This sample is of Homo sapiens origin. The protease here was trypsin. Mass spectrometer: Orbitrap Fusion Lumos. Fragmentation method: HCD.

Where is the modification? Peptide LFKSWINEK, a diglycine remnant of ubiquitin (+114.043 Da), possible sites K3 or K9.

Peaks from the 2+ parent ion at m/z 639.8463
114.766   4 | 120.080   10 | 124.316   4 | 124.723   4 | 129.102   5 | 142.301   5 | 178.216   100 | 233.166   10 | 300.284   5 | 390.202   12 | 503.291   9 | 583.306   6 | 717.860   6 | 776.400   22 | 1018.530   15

The answer is K3, corresponding to LFK(+114.04)SWINEK. There is a fit between b3 at 503.291 and b5 at 776.400 and K3, and none between b3 at 503.291 and b5 at 776.400 and K9.

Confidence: very high, 99%
Interpreted peaks: 776.400 b5, 1018.530 y7, 390.202 y3, 233.166 a2, 120.080 imm. F, 503.291 b3, 583.306 y8^2+, 129.102 y1-18